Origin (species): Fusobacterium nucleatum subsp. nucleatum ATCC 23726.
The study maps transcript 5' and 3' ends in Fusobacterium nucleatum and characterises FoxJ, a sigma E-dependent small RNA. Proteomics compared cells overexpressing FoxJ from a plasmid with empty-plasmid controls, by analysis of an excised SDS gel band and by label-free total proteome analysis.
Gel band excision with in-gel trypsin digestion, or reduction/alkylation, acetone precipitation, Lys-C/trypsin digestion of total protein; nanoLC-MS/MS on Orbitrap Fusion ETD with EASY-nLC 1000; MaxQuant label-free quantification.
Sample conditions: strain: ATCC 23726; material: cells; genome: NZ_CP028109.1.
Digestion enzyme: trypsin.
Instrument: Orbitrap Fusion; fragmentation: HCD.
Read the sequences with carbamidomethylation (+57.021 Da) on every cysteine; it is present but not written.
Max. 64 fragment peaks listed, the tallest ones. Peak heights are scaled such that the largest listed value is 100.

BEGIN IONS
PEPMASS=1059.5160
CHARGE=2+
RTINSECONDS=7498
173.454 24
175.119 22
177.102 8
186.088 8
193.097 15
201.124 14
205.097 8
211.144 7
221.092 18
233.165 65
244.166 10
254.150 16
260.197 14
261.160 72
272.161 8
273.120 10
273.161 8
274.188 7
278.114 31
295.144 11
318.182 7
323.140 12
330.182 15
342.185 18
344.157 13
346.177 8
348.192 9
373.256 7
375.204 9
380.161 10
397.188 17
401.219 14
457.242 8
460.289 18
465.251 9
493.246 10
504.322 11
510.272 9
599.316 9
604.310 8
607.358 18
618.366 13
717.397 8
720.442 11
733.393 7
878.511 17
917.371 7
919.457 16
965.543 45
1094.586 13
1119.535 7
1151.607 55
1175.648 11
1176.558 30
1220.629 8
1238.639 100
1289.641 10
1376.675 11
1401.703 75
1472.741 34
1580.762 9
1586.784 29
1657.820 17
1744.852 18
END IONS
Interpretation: GYGFLGFSIGAEGEDNMILK, confident, 99%
Modified residues: none | Matched intensity: 16% | Bonds covered: 12 of 19 | Protein match: Beta-ketoacyl-[acyl-carrier-protein] synthase III (fabH, Q8RGX7) | Observed mass: 2117.017 Da | Order taken from the database: G1-Y2, F4-L5, G6-F7, A11-E12, G13-E14, M17-I18, L19-K20
Ions assigned: 278.114 -> b3; 1176.558 -> y11; 221.092 -> b2; 919.457 -> y8; 193.097 -> a2; 260.197 -> y2; 618.366 -> y5; 504.322 -> y4; 1376.675 -> y13; 1289.641 -> y12; 1580.762 -> y15; 1119.535 -> y10; 733.393 -> y6
Probable second peptide in the scan: LFISANAYSGESGTIFSVVR, 2+, precursor 1059.55. Ions: 175.119 -> y1; 261.160 -> b2; 274.188 -> y2; 373.256 -> y3; 460.289 -> y4; 607.358 -> y5; 717.397 -> b7; 720.442 -> y6; 878.511 -> y8; 965.543 -> y9; 1094.586 -> y10; 1151.607 -> y11; 1238.639 -> y12; 1401.703 -> y13; 1472.741 -> y14; 1586.784 -> y15; 1657.820 -> y16; 1744.852 -> y17